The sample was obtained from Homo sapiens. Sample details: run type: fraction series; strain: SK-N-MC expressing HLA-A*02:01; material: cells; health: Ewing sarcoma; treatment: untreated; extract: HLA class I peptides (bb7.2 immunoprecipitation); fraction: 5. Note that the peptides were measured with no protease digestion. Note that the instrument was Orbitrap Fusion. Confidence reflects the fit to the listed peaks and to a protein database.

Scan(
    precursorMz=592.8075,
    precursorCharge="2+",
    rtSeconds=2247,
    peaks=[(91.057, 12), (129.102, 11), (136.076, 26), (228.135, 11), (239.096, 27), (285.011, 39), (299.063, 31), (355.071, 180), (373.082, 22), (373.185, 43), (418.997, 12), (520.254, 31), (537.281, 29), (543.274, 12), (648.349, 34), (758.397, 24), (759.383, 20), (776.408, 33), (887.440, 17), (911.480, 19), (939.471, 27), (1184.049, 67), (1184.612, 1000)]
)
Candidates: {"RTDFKQYQV": "fairly high"}
Precursor error: +1.6 ppm; Protein match: Pre-mRNA-processing-splicing factor 8 (PRPF8, Q6P2Q9); Protein's organism: Homo sapiens; Residues the ladder does not order: R1-D3, Q8-V9
Fragment annotation:
373.185 → b3
520.254 → b4
648.349 → b5
776.408 → b6
939.471 → b7
228.135 → y2-H2O
758.397 → b6-H2O
759.383 → b6-NH3
911.480 → a7
1184.612 → prec
136.076 → immonium Y